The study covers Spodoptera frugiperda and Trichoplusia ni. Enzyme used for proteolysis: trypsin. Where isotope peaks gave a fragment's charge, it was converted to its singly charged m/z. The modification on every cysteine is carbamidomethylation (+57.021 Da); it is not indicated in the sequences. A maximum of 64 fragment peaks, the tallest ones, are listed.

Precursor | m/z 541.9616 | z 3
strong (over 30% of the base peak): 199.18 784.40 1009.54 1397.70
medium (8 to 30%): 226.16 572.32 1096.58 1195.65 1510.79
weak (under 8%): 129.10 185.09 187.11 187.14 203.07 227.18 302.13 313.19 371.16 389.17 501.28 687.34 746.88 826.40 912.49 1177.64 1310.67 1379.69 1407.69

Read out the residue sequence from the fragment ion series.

The precursor ion at m/z 541.9616 carries charge 3+, so its neutral mass is 1622.863 Da.

y series, read from the C-terminus, beginning at water plus a proton (19.018):
y ion 501.28: +482.26 = an open gap
y ion 572.32: +71.04 = A
y ion 687.34: +115.02 = D
y ion 784.40: +97.06 = P
y ion 912.49: +128.09 = K
y ion 1009.54: +97.05 = P
y ion 1096.58: +87.04 = S
y ion 1195.65: +99.07 = V
y ion 1310.67: +115.02 = D
y ion 1397.70: +87.03 = S
y ion 1510.79: +113.09 = L/I
MH+ exceeds the last y ion by 113.08, corresponding to L/I

From these steps alone: LLSDVSPKPDA[482.26 Da]. Any L could be I.

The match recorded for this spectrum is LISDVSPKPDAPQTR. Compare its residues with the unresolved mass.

The gap of 482.26 is PQTR, calculated 482.260.
Peptide mass: 1622.863 Da (calculated).

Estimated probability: 0.99
Annotated peaks:
- 1397.70: y13
- 784.40: y7
- 199.18: a2
- 1009.54: y9
- 1096.58: y10
- 572.32: y5
- 1195.65: y11
- 1510.79: y14
- 226.16: internal PK
- 1310.67: y12
- 912.49: y8
- 1379.69: y13-H2O
- 227.18: b2
- 302.13: internal SDV
- 501.28: y4
- 313.19: internal SPK
- 1177.64: y11-H2O
- 389.17: internal SDVS
- 687.34: y6
- 203.07: internal SD
- 187.11: internal VS
- 185.09: internal SP